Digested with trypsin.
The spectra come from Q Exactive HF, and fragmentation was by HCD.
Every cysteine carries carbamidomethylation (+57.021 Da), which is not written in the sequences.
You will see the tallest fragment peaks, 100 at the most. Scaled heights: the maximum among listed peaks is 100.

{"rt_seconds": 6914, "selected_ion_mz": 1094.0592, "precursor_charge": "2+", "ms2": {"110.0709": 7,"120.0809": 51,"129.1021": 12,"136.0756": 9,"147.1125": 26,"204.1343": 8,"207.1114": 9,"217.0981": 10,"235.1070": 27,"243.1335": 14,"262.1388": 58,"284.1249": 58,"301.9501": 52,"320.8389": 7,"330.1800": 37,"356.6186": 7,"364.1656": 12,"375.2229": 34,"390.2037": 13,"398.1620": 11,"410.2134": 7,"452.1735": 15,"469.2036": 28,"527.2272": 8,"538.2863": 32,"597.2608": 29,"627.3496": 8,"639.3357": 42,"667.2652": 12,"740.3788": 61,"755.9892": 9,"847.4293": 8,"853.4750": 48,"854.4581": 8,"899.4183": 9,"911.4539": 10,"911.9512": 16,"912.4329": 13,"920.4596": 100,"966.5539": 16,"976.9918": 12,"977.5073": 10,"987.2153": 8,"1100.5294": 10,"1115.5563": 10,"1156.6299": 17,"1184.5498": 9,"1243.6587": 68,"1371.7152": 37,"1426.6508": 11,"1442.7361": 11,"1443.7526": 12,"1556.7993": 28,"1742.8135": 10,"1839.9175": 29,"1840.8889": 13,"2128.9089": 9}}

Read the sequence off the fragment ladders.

Precursor m/z 1094.0592, charge 2+, neutral mass 2186.104 Da.

Stepping through the y ions from the C-terminus, beginning from water plus a proton (19.018):
y1 147.1125: +128.0947 = K
y2 262.1388: +115.0263 = D
y3 375.2229: +113.0841 = L/I
y4 538.2863: +163.0634 = Y
y5 639.3357: +101.0494 = T
y6 740.3788: +101.0431 = T
y7 853.4750: +113.0962 = L/I
y8 966.5539: +113.0789 = L/I
y9 1156.6299: +190.0760 = W(+3.99)
y10 1243.6587: +87.0288 = S
y11 1371.7152: +128.0565 = Q
y12 1442.7361: +71.0209 = A
Spacing between the final y ion and MH+: 744.38 = a gap, left open

Putting the steps together: <744.38>AQSW(+3.99)LLTTYLDK. This is not a full sequence. Each L may be isoleucine.

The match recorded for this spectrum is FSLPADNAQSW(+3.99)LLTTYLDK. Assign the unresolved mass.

The gap of 744.38 is FSLPADN, calculated 744.344.
Peptide mass: 2186.090 Da (calculated).

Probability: 90%
Labelled peaks: 120.0809 -> F immonium; 129.1021 -> y1-H2O; 136.0756 -> Y immonium; 147.1125 -> y1; 207.1114 -> a2; 217.0981 -> b2-H2O; 235.1070 -> b2; 262.1388 -> y2; 284.1249 -> int. PAD; 330.1800 -> b3-H2O; 375.2229 -> y3; 469.2036 -> int. PADNA; 538.2863 -> y4; 597.2608 -> int. PADNAQ; 639.3357 -> y5; 740.3788 -> y6; 853.4750 -> y7; 911.4539 -> y16-H2O^2; 911.9512 -> y16-NH3^2; 920.4596 -> y16^2; 966.5539 -> y8; 976.9918 -> y17^2; 1156.6299 -> y9; 1243.6587 -> y10; 1371.7152 -> y11; 1442.7361 -> y12; 1556.7993 -> y13; 1839.9175 -> y16